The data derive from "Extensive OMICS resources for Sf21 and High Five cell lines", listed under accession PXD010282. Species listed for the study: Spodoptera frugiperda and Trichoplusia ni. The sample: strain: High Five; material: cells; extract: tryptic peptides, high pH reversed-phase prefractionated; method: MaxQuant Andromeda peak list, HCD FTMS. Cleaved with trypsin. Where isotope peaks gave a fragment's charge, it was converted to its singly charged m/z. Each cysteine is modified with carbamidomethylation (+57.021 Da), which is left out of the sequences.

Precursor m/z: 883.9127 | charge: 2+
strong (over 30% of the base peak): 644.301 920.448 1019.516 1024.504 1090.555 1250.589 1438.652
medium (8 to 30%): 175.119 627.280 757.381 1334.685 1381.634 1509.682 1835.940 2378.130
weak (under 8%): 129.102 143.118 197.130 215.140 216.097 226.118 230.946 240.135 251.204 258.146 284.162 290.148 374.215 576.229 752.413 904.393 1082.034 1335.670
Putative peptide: GLSAGMCAVYLPQEDR
Certainty: 0.99
Formula: C74H119N21O25S2 | Matched intensity: 78% | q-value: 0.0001 | Protein: Transcription elongation factor SPT5 (LOC113493058, A0A7E5VEG3) | Observed mass: 1765.811 Da | Stretches of unproven order: G1-S3, P12-E14
Marked peaks:
175.119,y1 +R
290.148,y2 +D
644.301,y5 +PQE
757.381,y6 +L
920.448,y7 +Y
1019.516,y8 +V
1090.555,y9 +A
1250.589,y10 +C
1381.634,y11 +M
1438.652,y12 +G
1509.682,y13 +A
258.146,b3 +GLS
627.280,y5-NH3
240.135,b3-H2O
143.118,a2
216.097,internal SAG
226.118,internal PQ